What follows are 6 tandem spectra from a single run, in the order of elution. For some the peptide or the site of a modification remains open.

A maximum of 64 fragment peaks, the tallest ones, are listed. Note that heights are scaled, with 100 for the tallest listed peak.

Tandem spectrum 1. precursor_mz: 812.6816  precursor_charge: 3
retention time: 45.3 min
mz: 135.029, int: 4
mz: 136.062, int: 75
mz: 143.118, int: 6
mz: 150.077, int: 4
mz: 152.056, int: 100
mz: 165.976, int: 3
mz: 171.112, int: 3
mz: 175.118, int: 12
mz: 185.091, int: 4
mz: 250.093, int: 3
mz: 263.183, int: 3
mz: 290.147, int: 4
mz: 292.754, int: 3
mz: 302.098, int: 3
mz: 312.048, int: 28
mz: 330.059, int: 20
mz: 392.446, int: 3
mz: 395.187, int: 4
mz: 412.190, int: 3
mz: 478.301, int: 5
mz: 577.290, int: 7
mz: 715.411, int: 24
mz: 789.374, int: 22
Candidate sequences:
1. GLPN[Deamidated]GPT[Phospho]HAFSSPSESPDSTVDR - 0.55
2. something else - 0.45
Fragment matches:
mz: 135.029, int: 4 none
mz: 136.062, int: 75 none
mz: 143.118, int: 6 a2
mz: 150.077, int: 4 none
mz: 152.056, int: 100 none
mz: 165.976, int: 3 none
mz: 171.112, int: 3 b2
mz: 175.118, int: 12 y1
mz: 185.091, int: 4 none
mz: 250.093, int: 3 none
mz: 263.183, int: 3 none
mz: 290.147, int: 4 y2
mz: 292.754, int: 3 none
mz: 302.098, int: 3 none
mz: 312.048, int: 28 none
mz: 330.059, int: 20 none
mz: 392.446, int: 3 none
mz: 395.187, int: 4 y7^2
mz: 412.190, int: 3 none
mz: 478.301, int: 5 none
mz: 577.290, int: 7 y5
mz: 715.411, int: 24 none
mz: 789.374, int: 22 y7

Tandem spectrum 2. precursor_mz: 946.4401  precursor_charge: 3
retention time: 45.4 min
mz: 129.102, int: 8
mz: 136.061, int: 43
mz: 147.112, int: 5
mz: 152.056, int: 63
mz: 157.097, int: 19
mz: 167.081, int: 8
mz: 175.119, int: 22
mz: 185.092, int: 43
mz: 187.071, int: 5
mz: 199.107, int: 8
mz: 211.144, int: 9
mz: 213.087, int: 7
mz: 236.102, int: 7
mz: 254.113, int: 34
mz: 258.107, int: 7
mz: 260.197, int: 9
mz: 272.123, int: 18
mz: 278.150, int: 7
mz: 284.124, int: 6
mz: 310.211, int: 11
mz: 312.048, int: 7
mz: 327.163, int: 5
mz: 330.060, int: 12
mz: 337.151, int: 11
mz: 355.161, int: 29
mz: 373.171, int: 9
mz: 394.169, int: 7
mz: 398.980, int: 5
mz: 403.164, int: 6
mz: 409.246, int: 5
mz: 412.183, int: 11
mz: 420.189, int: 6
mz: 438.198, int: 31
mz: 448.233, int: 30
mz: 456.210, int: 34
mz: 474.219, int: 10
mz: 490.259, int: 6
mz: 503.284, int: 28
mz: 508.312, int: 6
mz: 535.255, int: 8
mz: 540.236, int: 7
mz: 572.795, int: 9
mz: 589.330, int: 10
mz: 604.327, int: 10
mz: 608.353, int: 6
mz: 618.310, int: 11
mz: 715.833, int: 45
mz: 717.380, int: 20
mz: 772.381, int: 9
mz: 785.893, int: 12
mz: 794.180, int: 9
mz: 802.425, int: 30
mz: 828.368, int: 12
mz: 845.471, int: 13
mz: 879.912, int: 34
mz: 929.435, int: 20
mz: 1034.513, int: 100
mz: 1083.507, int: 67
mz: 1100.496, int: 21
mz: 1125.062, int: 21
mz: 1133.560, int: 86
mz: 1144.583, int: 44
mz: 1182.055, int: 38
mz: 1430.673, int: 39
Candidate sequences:
1. PSSTTPTPLVSETGGNS[Phospho]PSDKVDNELK - 0.70
2. PSSTTPTPLVS[Phospho]ETGGNSPSDKVDNELK - 0.20
3. PSSTTPTPLVSET[Phospho]GGNSPSDKVDNELK - 0.05
The fragments leave the site open.
Fragment matches (top candidate):
mz: 129.102, int: 8 y1-H2O
mz: 136.061, int: 43 none
mz: 147.112, int: 5 y1
mz: 152.056, int: 63 none
mz: 157.097, int: 19 a2
mz: 167.081, int: 8 b2-H2O
mz: 175.119, int: 22 none
mz: 185.092, int: 43 b2
mz: 187.071, int: 5 none
mz: 199.107, int: 8 int. TP
mz: 211.144, int: 9 int. PL
mz: 213.087, int: 7 none
mz: 236.102, int: 7 none
mz: 254.113, int: 34 b3-H2O
mz: 258.107, int: 7 none
mz: 260.197, int: 9 y2
mz: 272.123, int: 18 b3
mz: 278.150, int: 7 none
mz: 284.124, int: 6 none
mz: 310.211, int: 11 int. PLV
mz: 312.048, int: 7 none
mz: 327.163, int: 5 none
mz: 330.060, int: 12 none
mz: 337.151, int: 11 none
mz: 355.161, int: 29 b4-H2O
mz: 373.171, int: 9 b4
mz: 394.169, int: 7 none
mz: 398.980, int: 5 none
mz: 403.164, int: 6 none
mz: 409.246, int: 5 int. PTPL
mz: 412.183, int: 11 none
mz: 420.189, int: 6 none
mz: 438.198, int: 31 none
mz: 448.233, int: 30 none
mz: 456.210, int: 34 b5-H2O
mz: 474.219, int: 10 b5
mz: 490.259, int: 6 none
mz: 503.284, int: 28 y4
mz: 508.312, int: 6 int. PTPLV
mz: 535.255, int: 8 none
mz: 540.236, int: 7 none
mz: 572.795, int: 9 y10^2
mz: 589.330, int: 10 none
mz: 604.327, int: 10 none
mz: 608.353, int: 6 none
mz: 618.310, int: 11 y5
mz: 715.833, int: 45 none
mz: 717.380, int: 20 y6
mz: 772.381, int: 9 none
mz: 785.893, int: 12 none
mz: 794.180, int: 9 none
mz: 802.425, int: 30 none
mz: 828.368, int: 12 none
mz: 845.471, int: 13 y7
mz: 879.912, int: 34 y17-H3PO4^2
mz: 929.435, int: 20 none
mz: 1034.513, int: 100 y20-H3PO4^2
mz: 1083.507, int: 67 y20^2
mz: 1100.496, int: 21 none
mz: 1125.062, int: 21 none
mz: 1133.560, int: 86 y22-H3PO4^2
mz: 1144.583, int: 44 y10
mz: 1182.055, int: 38 none
mz: 1430.673, int: 39 none

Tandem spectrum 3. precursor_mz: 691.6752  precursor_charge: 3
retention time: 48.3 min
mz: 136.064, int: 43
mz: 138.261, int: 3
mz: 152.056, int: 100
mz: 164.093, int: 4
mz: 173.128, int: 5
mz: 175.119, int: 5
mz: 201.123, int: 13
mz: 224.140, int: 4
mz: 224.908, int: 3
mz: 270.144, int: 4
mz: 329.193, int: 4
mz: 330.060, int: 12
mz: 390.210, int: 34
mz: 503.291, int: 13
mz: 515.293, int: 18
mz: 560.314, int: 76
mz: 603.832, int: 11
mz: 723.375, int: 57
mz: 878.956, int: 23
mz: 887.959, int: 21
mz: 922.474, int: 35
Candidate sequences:
1. LSSARPGGLGS[Phospho]SSLYGLGASR - 0.35
2. LSSARPGGLGSS[Phospho]SLYGLGASR - 0.30
3. LSSARPGGLGSSS[Phospho]LYGLGASR - 0.20
The fragments leave the site open.
Fragment matches (top candidate):
mz: 136.064, int: 43 none
mz: 138.261, int: 3 none
mz: 152.056, int: 100 none
mz: 164.093, int: 4 none
mz: 173.128, int: 5 a2
mz: 175.119, int: 5 y1
mz: 201.123, int: 13 b2
mz: 224.140, int: 4 none
mz: 224.908, int: 3 none
mz: 270.144, int: 4 b3-H2O
mz: 329.193, int: 4 none
mz: 330.060, int: 12 none
mz: 390.210, int: 34 y4
mz: 503.291, int: 13 y5
mz: 515.293, int: 18 b5
mz: 560.314, int: 76 y6
mz: 603.832, int: 11 none
mz: 723.375, int: 57 y7
mz: 878.956, int: 23 none
mz: 887.959, int: 21 y19-H3PO4^2
mz: 922.474, int: 35 none

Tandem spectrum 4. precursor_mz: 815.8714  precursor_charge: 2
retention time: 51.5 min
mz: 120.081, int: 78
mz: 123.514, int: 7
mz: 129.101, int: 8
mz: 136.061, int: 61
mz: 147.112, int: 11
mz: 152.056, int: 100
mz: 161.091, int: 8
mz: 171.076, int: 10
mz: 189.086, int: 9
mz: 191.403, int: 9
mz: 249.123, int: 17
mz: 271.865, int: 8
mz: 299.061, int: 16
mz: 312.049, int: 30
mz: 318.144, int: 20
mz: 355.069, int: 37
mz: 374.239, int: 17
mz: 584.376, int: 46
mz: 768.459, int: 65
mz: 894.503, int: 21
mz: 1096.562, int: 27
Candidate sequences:
1. TSFTSDGS[Phospho]PSPLGGIK - 0.85
2. something else - 0.15
Monoisotopic mass: 1629.7287 Da | Mass error: -0.3 ppm
Fragment matches:
mz: 120.081, int: 78 imm. F
mz: 123.514, int: 7 none
mz: 129.101, int: 8 y1-H2O
mz: 136.061, int: 61 none
mz: 147.112, int: 11 y1
mz: 152.056, int: 100 none
mz: 161.091, int: 8 a2
mz: 171.076, int: 10 b2-H2O
mz: 189.086, int: 9 b2
mz: 191.403, int: 9 none
mz: 249.123, int: 17 int. FT
mz: 271.865, int: 8 none
mz: 299.061, int: 16 none
mz: 312.049, int: 30 none
mz: 318.144, int: 20 b3-H2O
mz: 355.069, int: 37 none
mz: 374.239, int: 17 y4
mz: 584.376, int: 46 y6
mz: 768.459, int: 65 y8
mz: 894.503, int: 21 y10-H3PO4
mz: 1096.562, int: 27 y12-H3PO4

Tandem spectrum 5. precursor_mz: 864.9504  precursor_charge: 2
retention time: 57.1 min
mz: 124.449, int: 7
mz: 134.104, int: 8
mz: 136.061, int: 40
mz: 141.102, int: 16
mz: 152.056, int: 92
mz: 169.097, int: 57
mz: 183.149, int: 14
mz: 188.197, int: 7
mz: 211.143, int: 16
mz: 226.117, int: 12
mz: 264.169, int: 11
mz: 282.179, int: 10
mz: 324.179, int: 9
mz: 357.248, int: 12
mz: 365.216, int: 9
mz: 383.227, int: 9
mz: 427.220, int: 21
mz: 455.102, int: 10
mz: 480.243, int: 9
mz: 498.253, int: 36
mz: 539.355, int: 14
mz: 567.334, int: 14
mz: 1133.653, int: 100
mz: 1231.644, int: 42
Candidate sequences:
1. APITDPQQLQLS[Phospho]PLK - 0.90
Monoisotopic mass: 1727.8859 Da | Mass error: +0.2 ppm
Fragment matches:
mz: 124.449, int: 7 none
mz: 134.104, int: 8 none
mz: 136.061, int: 40 none
mz: 141.102, int: 16 a2
mz: 152.056, int: 92 none
mz: 169.097, int: 57 b2
mz: 183.149, int: 14 int. PI-CO
mz: 188.197, int: 7 none
mz: 211.143, int: 16 int. PI
mz: 226.117, int: 12 int. PQ
mz: 264.169, int: 11 b3-H2O
mz: 282.179, int: 10 b3
mz: 324.179, int: 9 none
mz: 357.248, int: 12 y3
mz: 365.216, int: 9 b4-H2O
mz: 383.227, int: 9 b4
mz: 427.220, int: 21 int. PITD
mz: 455.102, int: 10 none
mz: 480.243, int: 9 b5-H2O
mz: 498.253, int: 36 b5
mz: 539.355, int: 14 y5-H3PO4
mz: 567.334, int: 14 y10-H3PO4^2
mz: 1133.653, int: 100 y10-H3PO4
mz: 1231.644, int: 42 y10

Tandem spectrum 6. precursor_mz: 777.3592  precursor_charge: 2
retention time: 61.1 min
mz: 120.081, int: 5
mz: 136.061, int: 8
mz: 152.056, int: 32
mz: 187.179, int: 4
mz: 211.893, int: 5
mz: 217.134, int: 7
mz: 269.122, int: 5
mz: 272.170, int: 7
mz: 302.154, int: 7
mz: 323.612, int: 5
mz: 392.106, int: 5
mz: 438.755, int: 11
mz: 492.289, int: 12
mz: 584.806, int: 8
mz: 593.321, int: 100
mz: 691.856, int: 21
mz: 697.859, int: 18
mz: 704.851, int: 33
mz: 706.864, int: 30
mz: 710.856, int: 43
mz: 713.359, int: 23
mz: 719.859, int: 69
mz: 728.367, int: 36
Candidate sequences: not identified

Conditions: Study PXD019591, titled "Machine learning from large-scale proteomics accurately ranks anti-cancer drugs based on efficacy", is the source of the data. Derived from Homo sapiens. Sample conditions: material: cancer cell line. The peptides come from proteins digested with trypsin. The data come from Q Exactive Plus.